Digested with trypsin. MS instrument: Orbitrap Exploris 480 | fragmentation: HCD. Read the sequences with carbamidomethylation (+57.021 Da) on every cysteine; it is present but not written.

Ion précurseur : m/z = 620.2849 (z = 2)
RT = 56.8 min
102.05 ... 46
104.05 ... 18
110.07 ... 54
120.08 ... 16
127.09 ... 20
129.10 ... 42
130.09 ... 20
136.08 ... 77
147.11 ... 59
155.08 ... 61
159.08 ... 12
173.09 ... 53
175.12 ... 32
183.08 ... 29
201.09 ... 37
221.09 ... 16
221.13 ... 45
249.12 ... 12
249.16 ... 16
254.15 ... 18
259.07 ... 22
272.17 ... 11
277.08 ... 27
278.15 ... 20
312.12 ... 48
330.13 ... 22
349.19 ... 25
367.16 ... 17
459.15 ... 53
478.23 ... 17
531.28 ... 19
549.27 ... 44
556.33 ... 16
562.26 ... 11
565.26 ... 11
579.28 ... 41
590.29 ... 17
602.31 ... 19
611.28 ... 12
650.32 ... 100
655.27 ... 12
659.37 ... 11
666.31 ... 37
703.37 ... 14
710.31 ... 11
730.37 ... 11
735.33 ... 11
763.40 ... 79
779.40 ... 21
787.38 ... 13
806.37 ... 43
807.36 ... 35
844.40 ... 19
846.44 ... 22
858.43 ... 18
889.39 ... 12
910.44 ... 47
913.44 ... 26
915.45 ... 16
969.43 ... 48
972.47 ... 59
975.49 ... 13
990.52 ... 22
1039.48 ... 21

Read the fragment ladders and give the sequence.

The precursor has m/z 620.2849 and charge 2+, which gives a neutral mass of 1238.555 Da.

Reading the y ions from the C-terminus, with water plus a proton (19.018) as the start:
y1 147.11: +128.09 = K
y2 278.15: +131.04 = M
y3 349.19: +71.04 = A
y4 478.23: +129.04 = E
y5 549.27: +71.04 = A
y6 650.32: +101.05 = T
y7 763.40: +113.08 = L/I
y8 910.44: +147.04 = M(+15.99)
y9 1039.48: +129.04 = E
Beyond the last y ion, up to the whole peptide (MH+): 200.08 = possibly A + E

From the N-terminus, the b series, with one proton (1.007) as its origin:
b2 201.09: +200.08 = possibly A + E
b3 330.13: +129.04 = E

So far the sequence reads <200.08>EM(+15.99)LTAEAMK, with masses in place of the unread parts. L stands for leucine or isoleucine, which have the same mass.

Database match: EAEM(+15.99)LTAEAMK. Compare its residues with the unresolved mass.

- EA: calculated 200.080, observed 200.08
Whole peptide: calculated 1238.552 Da, measured 1238.555.

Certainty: confident
Fragment ions:
| m/z | ion |
|---|---|
| 102.05 | a1 |
| 104.05 | Imm-M |
| 129.10 | y1-H2O |
| 130.09 | y1-NH3 |
| 147.11 | y1 |
| 173.09 | a2 |
| 183.08 | b2-H2O |
| 201.09 | b2 |
| 259.07 | internal-EM(+15.99)-H2O |
| 277.08 | internal-EM(+15.99) |
| 278.15 | y2 |
| 312.12 | b3-H2O |
| 330.13 | b3 |
| 349.19 | y3 |
| 459.15 | b4-H2O |
| 478.23 | y4 |
| 549.27 | y5 |
| 611.28 | parent-H2O^2 |
| 650.32 | y6 |
| 763.40 | y7 |
| 846.44 | y8-CH4SO |
| 910.44 | y8 |
| 1039.48 | y9 |